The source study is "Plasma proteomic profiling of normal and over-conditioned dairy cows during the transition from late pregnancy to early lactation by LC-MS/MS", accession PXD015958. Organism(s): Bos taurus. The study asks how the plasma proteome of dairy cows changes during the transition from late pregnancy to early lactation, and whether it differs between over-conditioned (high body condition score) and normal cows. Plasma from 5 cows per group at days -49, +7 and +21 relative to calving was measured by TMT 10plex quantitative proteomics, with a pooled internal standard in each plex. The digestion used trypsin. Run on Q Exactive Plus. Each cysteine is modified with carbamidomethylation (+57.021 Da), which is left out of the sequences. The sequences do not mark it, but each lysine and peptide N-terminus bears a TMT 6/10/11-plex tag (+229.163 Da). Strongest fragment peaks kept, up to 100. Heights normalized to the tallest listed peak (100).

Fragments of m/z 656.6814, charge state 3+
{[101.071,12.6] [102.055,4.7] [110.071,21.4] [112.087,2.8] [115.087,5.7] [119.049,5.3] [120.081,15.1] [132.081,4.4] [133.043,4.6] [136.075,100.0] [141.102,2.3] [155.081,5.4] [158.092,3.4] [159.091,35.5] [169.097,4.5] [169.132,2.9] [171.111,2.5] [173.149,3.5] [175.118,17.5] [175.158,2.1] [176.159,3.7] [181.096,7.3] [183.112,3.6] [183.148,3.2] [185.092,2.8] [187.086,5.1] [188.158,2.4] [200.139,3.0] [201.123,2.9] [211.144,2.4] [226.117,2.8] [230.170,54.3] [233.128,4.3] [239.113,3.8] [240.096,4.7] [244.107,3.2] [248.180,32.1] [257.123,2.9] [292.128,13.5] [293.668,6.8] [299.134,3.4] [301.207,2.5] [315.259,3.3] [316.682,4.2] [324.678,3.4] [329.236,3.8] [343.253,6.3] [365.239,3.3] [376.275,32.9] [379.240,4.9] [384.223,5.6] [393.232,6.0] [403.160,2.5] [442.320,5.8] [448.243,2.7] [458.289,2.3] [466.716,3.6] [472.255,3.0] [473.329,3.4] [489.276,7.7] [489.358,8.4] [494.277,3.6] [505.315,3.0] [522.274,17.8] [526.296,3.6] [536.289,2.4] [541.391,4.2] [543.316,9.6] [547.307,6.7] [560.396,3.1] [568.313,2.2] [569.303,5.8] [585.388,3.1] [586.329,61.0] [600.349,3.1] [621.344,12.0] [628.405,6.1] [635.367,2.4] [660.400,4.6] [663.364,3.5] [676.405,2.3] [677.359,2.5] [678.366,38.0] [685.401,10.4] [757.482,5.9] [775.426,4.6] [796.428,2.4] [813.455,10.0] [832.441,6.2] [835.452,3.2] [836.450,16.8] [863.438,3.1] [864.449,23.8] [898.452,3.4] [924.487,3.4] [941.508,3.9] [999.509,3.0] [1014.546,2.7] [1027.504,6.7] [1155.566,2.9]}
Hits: unassigned